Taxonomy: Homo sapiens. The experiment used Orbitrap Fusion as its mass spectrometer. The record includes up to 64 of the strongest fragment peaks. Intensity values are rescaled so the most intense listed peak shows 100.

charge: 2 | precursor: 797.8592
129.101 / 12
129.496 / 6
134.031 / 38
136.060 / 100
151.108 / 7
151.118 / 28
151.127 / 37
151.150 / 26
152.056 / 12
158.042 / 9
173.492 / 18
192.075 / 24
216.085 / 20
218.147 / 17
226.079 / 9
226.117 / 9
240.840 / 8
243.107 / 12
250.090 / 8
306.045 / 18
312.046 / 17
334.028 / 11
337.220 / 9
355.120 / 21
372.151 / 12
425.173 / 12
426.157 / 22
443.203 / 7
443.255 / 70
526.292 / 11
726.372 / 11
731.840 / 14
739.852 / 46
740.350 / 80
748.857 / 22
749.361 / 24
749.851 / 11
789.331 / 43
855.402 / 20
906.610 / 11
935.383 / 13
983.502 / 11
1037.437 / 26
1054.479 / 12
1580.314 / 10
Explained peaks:
m/z 129.101: y1-H2O
m/z 218.147: y2
m/z 226.079: b2-NH3
m/z 243.107: b2
m/z 355.120: b3-NH3
m/z 372.151: b3
m/z 425.173: b4-H2O
m/z 426.157: b4-NH3
m/z 443.255: y4
m/z 526.292: y5-H3PO4
m/z 726.372: y7-H3PO4
m/z 748.857: precursor-H3PO4++
m/z 749.361: precursor-H3PO4++ isotope
m/z 749.851: precursor-H3PO4++ 2nd isotope
m/z 789.331: precursor-NH3++
m/z 855.402: y8-H3PO4
m/z 935.383: y8-H2O
m/z 983.502: y9-H3PO4
m/z 1054.479: b10-H3PO4
Sequence: QNEAAKEAET[Phospho]PQAK
Confidence: 99%
Other candidates: -
Mods: phosphorylation on T10
Formula: C62H104N19O28P
Theoretical neutral mass: 1593.7036 Da
Precursor error: +0.2 ppm
Matched intensity: 38%
Bond coverage: 4 of 13
From protein: Nucleolar and coiled-body phosphoprotein 1 (NOLC1, Q14978)
Residues: 588-601
Species: Homo sapiens
Measured neutral mass: 1593.704 Da
Residues whose order the peaks leave open: Q1-N2, A4-T10, P11-Q12, A13-K14